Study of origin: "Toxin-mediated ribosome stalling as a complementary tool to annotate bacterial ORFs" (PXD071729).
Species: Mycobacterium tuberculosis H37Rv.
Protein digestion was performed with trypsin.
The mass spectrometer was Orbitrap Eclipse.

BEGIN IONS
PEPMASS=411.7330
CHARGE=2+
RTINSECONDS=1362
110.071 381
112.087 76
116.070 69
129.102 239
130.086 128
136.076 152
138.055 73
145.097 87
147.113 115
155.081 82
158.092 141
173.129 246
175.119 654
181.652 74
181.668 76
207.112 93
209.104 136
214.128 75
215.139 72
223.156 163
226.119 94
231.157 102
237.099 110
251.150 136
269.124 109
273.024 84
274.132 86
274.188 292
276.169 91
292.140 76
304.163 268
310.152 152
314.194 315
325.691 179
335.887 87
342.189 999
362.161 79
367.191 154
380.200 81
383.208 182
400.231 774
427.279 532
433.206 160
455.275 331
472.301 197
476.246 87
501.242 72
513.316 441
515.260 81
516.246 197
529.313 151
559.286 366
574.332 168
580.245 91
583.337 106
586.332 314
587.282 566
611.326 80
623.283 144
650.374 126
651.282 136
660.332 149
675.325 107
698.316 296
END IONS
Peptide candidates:
1. ATHLPQR (prob. 95%)
PTMs: none
Monoisotopic mass: 821.4508 Da
Explained intensity: 27%
Bond coverage: 4 of 6
Protein: Uncharacterized protein Rv2229c (Rv2229c, P9WLH3)
Position in protein: 28-34
Species: Mycobacterium tuberculosis
Precursor neutral mass: 821.451 Da
Order taken from the database: A1-T2, P5-Q6
Peak annotations:
| m/z | ion |
|---|---|
| 400.231 | y3 |
| 175.119 | y1 |
| 513.316 | y4 |
| 110.071 | imm. H |
| 383.208 | y3-NH3 |
| 325.691 | y5^2 |
| 310.152 | b3 |
| 158.092 | y1-NH3 |
| 650.374 | y5 |
| 145.097 | a2 |
| 155.081 | b2-H2O |
| 112.087 | imm. R-NH3 |
| 292.140 | b3-H2O |
Likely interfering peptide: RGQIQAM[+15.9949]EER (3+), giving y2 304.163, b3 342.189, y3 433.206, b4 455.275, y4 580.245, y5 651.282